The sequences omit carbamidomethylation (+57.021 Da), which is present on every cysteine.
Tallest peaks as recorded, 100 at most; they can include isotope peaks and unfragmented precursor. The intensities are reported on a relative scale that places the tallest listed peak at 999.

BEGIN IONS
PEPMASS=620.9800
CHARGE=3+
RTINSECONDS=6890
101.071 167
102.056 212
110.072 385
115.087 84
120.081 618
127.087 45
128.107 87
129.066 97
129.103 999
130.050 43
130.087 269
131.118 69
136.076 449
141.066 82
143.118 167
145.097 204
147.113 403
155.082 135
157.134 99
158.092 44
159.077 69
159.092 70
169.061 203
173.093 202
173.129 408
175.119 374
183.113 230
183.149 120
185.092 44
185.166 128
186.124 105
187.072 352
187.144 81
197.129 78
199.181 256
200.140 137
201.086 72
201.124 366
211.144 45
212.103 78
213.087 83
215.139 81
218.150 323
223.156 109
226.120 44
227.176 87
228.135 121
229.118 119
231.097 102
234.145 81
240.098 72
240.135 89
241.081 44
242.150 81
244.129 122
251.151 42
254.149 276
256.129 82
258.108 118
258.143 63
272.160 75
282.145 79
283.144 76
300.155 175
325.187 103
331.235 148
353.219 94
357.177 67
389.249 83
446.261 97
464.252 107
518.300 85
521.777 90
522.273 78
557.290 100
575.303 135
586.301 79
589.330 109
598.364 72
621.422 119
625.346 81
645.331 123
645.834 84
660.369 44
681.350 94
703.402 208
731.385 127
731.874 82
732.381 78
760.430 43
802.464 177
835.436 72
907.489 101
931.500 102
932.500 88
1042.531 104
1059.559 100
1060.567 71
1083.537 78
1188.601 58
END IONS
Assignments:
mz,ion
147.113,y1 +K
218.150,y2 +A
331.235,y3 +I
446.261,y4 +D
575.303,y5 +E
703.402,y6 +K
802.464,y7 +V
931.500,y8 +E
1059.559,y9 +Q
1188.601,y10 +E
645.331,y11^2+ +T
731.385,y13^2+ +TA
187.072,b2 +EG
300.155,b3 +I
129.103,y1-18
130.087,y1-17
200.140,y2-18
201.124,y2-17
557.290,y5-18
1042.531,y9-17
521.777,y9-17^2+
586.301,y10-17^2+
169.061,b2-18
282.145,b3-18
102.056,a1
159.077,a2
272.160,a3
357.177,internal-QEV
101.071,imm Q
522.273,y9-17^2+ iso1
645.834,y11^2+ iso1
932.500,y8 iso1
1060.567,y9 iso1
Peptide call: EGIVTATEQEVKEDIAK isolated at M+1 [fairly high]
Matched intensity: 42% | Bond coverage: 14 of 16 | From protein: Heat shock protein 75 kDa, mitochondrial (TRAP1, Q12931) | Position in protein: 450-466 | Organism: Homo sapiens | Observed mass: 1859.918 Da (M+1 peak)

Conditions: Sample source (organism): Homo sapiens. Conditions of this sample: strain: primary human umbilical vein endothelial cells (HUVEC); material: cells; extract: nuclear protein fraction; treatment: untreated control; method: Q Exactive, data-dependent label-free. Enzyme used for proteolysis: trypsin. Ion dissociation was performed by HCD.